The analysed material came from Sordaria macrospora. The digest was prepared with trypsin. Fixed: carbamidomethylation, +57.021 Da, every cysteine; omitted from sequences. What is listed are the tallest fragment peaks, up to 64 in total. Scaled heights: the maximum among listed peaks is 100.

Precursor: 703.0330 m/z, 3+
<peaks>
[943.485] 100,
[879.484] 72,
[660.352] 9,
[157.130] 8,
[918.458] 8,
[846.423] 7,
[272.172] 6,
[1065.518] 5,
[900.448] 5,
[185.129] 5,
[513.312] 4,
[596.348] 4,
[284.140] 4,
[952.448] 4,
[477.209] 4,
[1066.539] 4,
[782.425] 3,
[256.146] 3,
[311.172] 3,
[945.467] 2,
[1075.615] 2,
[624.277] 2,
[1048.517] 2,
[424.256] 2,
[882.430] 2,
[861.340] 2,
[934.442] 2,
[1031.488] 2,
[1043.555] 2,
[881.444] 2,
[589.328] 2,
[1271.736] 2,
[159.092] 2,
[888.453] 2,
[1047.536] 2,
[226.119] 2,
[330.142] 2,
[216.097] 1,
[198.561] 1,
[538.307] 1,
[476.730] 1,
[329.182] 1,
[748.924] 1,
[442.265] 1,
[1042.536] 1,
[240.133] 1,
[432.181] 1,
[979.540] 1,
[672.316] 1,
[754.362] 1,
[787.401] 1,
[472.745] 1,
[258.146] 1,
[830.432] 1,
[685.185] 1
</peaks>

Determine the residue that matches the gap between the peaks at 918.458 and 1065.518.
With a residue mass of 147.068, phenylalanine (F) matches the gap of 147.060.

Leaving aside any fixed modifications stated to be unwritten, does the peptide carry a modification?
Yes, the peptide bears oxidation on M14.

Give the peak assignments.
272.17 is y(2)+ +PR, 513.31 is y(4)+ +LQ, 660.35 is y(5)+ +M(ox), 846.42 is y(6)+ +W, 943.49 is y(7)+ +P, 1042.54 is y(8)+ +V, 185.13 is b(2)+ +AL, 329.18 is b(4)+ +GS, 442.27 is b(5)+ +I, 589.33 is b(6)+ +F, 918.46 is b(9)+ +SQN, 1065.52 is b(10)+ +F, 596.35 is y(5)-CH4SO+, 782.43 is y(6)-CH4SO+, 879.48 is y(7)-CH4SO+, 881.44 is y(14)-NH3++, 311.17 is b(4)-H2O+, 424.26 is b(5)-H2O+, 787.40 is b(8)-NH3+, 900.45 is b(9)-H2O+, 1047.54 is b(10)-H2O+, 1048.52 is b(10)-NH3+, 216.10 is SQ internal, 226.12 is QP internal, 240.13 is LGS-H2O internal, 256.15 is PW-CO internal, 258.15 is LGS internal, 284.14 is PW internal, 330.14 is SQN internal, 477.21 is FSQN internal, 672.32 is PWM(ox)LQ internal, 159.09 is Imm-W

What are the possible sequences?
ALGSIFSQNFVPWM(ox)LQPR (99%)

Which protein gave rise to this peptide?
Beta-hexosaminidase (SMACR_04610, A0A8S9A4X4), residues 77 to 94.

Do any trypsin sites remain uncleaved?
Zero missed sites.

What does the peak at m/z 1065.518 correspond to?
For m/z 1065.518, the assignment is b(10)+: the first 10 residues (ALGSIFSQNF), charge 1+.